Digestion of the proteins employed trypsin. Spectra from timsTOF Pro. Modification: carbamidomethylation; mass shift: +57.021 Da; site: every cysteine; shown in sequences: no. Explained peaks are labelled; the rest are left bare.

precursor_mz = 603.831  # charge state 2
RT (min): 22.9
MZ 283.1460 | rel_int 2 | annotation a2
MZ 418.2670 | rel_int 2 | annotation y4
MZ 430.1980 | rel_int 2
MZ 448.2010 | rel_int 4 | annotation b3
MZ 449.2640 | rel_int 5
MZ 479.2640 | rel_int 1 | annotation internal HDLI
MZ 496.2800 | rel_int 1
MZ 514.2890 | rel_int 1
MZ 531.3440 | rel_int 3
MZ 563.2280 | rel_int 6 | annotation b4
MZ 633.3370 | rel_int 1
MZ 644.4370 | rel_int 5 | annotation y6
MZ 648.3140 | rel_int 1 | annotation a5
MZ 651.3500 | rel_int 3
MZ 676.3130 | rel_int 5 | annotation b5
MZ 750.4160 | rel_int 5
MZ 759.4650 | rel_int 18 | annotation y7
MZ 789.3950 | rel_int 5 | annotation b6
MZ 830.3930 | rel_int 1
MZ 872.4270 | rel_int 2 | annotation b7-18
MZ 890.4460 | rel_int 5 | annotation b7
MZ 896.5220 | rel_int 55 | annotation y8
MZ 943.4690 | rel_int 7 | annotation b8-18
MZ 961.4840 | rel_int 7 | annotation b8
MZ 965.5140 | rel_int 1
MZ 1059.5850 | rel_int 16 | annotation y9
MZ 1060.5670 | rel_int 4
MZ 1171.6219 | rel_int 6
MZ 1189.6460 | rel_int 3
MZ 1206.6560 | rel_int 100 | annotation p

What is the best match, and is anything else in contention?
FYHDLITAVK
Probability: 0.99